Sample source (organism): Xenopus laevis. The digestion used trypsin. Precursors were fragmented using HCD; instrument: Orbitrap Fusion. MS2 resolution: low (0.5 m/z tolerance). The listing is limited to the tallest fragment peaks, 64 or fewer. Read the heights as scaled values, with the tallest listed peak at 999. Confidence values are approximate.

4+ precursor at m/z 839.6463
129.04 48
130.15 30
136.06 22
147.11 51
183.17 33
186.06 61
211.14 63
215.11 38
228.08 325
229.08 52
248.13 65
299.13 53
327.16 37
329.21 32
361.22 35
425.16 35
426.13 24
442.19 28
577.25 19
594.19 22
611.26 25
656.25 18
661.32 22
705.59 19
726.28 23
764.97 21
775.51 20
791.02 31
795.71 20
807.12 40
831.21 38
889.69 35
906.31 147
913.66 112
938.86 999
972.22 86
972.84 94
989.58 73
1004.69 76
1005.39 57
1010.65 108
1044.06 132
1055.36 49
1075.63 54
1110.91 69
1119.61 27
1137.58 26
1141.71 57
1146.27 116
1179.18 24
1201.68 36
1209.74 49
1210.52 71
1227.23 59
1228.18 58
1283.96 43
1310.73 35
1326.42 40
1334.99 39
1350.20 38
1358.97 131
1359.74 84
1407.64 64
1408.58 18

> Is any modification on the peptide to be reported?
No, nothing to report.

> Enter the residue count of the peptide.
It has 29 residues.

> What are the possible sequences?
INVDTPPEAHQNVDFGGSDRWWEQTDLTK (firm, 99%)

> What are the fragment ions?
129.04 [y1-H2O], 147.11 [y1], 211.14 [b2-NH3], 228.08 [b2], 248.13 [y2], 299.13 [a3], 327.16 [b3], 361.22 [y3], 425.16 [b4-NH3], 442.19 [b4], 577.25 [y5], 906.31 [y23 3+], 913.66 [y15 2+], 938.86 [y24 3+], 972.22 [y25 3+], 1010.65 [y26 3+], 1141.71 [y19 2+], 1358.97 [y23 2+]

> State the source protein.
Leucine-rich repeat-containing protein 40 (lrrc40, Q6GPJ5), residues 58 to 86.

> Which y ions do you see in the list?
y1, y2, y3, y5, y15, y19, y23, y24, y25 and y26.

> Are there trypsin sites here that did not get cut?
Missed after R20; count 1.

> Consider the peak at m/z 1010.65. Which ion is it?
Identity of m/z 1010.65: y26 3+ - the last 26 residues (DTPPEAHQNVDFGGSDRWWEQTDLTK), charge 3+.